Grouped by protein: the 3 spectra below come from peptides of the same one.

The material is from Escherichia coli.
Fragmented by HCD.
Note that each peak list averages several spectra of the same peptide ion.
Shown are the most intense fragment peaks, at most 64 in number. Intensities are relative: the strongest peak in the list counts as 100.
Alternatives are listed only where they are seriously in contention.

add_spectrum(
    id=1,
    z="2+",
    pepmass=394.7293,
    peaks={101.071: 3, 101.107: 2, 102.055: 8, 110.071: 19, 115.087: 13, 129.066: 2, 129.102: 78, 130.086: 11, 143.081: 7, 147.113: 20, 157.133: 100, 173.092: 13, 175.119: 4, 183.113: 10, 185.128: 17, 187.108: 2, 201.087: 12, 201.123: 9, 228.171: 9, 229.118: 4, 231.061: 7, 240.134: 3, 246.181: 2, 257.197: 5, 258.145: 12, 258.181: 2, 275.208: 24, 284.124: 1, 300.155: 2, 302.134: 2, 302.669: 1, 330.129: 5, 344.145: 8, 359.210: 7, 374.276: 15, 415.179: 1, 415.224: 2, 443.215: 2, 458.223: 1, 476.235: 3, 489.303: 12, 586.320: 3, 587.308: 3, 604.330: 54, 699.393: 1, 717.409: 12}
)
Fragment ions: 101.11 -> Imm-K, 129.10 -> y1-H2O, 130.09 -> y1-NH3, 147.11 -> y1, 157.13 -> a2, 185.13 -> b2, 201.12 -> LD-CO internal, 228.17 -> VK internal, 229.12 -> LD internal, 231.06 -> DD internal, 257.20 -> y2-H2O, 258.18 -> y2-NH3, 275.21 -> y2, 300.16 -> b3, 302.67 -> y5++, 330.13 -> DDV internal, 344.15 -> LDD internal, 359.21 -> y6++, 374.28 -> y3, 415.18 -> b4, 443.22 -> LDDV internal, 458.22 -> DDVK internal, 489.30 -> y4, 586.32 -> y5-H2O, 587.31 -> y5-NH3, 604.33 -> y5, 717.41 -> y6
Potential peptides:
- ALDDVKK	0.99

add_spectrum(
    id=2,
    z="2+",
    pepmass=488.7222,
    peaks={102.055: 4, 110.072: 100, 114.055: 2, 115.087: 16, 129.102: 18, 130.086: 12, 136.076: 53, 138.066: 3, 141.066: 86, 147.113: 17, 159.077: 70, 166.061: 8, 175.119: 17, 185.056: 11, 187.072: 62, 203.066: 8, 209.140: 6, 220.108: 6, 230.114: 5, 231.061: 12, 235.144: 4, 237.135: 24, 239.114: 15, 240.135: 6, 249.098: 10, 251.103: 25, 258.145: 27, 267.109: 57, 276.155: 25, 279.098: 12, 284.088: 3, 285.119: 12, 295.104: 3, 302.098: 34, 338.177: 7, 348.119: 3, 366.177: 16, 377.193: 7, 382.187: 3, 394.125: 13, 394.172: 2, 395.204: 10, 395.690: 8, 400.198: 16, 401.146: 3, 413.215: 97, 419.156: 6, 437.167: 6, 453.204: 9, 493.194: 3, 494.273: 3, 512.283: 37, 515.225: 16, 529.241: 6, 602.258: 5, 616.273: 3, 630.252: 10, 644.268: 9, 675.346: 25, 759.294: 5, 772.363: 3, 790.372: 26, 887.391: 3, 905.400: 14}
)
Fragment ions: 102.06 -> Imm-E, 110.07 -> Imm-H, 129.10 -> y1-H2O, 130.09 -> y1-NH3, 136.08 -> Imm-Y, 147.11 -> y1, 159.08 -> a2, 187.07 -> b2, 203.07 -> DD-CO internal, 209.14 -> VH-CO internal, 231.06 -> DD internal, 237.14 -> VH internal, 239.11 -> HE-CO internal, 249.10 -> HE-H2O internal, 251.10 -> DY-CO internal, 258.15 -> y2-H2O, 267.11 -> HE internal, 276.16 -> y2, 279.10 -> DY internal, 284.09 -> b3-H2O, 302.10 -> b3, 338.18 -> y5++, 366.18 -> VHE internal, 394.13 -> DDY internal, 395.20 -> y3-H2O, 395.69 -> y6++, 400.20 -> YVH internal, 413.22 -> y3, 453.20 -> y7++, 493.19 -> DDYV internal, 494.27 -> y4-H2O, 512.28 -> y4, 515.23 -> DYVH internal, 529.24 -> YVHE internal, 675.35 -> y5, 772.36 -> y6-H2O, 790.37 -> y6, 887.39 -> y7-H2O, 905.40 -> y7
Potential peptides:
- ADDYVHEK	0.99

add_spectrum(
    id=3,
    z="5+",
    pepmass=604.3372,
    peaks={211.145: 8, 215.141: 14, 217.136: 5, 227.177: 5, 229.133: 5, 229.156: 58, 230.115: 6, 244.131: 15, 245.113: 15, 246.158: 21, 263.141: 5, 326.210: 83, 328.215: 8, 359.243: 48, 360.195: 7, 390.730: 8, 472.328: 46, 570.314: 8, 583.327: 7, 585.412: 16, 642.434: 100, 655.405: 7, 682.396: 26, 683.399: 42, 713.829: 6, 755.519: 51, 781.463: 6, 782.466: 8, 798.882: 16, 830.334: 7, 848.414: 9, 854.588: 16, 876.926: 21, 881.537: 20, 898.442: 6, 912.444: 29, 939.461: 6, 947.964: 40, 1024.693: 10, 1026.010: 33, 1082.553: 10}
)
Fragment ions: 227.18 -> LL internal, 229.13 -> y2-NH3, 246.16 -> y2, 263.14 -> YV internal, 359.24 -> y3, 472.33 -> y4, 585.41 -> y5, 642.43 -> y6, 713.83 -> b12++, 755.52 -> y7, 798.88 -> b14++, 830.33 -> b7, 848.41 -> b15++, 854.59 -> y8, 876.93 -> b16++, 912.44 -> b17++, 947.96 -> b18++, 1024.69 -> y10, 1026.01 -> b20++, 1082.55 -> b21++
Potential peptides:
- ADDYVHEKPWQGIGVGAAVGLVLGLLLAR	0.99

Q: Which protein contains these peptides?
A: Protein ElaB (elaB, P0AEH5).

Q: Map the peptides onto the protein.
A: ALDDVKK (46-52), ADDYVHEK (72-79), ADDYVHEKPWQGIGVGAAVGLVLGLLLAR (72-100).

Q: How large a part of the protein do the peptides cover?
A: Sequence coverage is 36% (36 of 101 residues).